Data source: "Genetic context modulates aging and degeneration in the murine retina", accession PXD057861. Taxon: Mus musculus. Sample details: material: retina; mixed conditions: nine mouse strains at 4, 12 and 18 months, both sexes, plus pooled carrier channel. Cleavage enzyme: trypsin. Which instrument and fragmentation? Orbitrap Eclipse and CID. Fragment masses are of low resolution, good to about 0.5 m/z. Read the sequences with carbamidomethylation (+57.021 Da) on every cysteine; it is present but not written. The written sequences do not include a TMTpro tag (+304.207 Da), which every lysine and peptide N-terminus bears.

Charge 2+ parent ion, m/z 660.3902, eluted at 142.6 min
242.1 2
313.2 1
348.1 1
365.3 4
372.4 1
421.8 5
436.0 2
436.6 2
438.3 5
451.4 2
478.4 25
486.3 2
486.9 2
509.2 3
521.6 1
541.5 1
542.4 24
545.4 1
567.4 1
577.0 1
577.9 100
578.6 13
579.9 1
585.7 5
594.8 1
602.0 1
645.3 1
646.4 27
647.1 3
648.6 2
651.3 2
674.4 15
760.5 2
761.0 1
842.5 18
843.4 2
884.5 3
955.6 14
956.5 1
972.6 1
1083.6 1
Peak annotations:
365.3,y3 +QAF
478.4,y4 +I
674.4,y6 +PV
884.5,y8 +PI
646.4,b3 +MPI
842.5,b5 +PV
955.6,b6 +I
651.3,parent-H2O++
843.4,b5 M+1
956.5,b6 M+1
Leading candidate: MPIPVIQAF 0.99
PTMs: only the fixed ones; Calculated monoisotopic mass: 1318.7644 Da; Error: +1.1 ppm; Explained intensity: 37%; Bonds covered: 4 of 8; Protein: Fumarate hydratase, mitochondrial (Fh, P97807); Species: Mus musculus; Precursor neutral mass: 1318.766 Da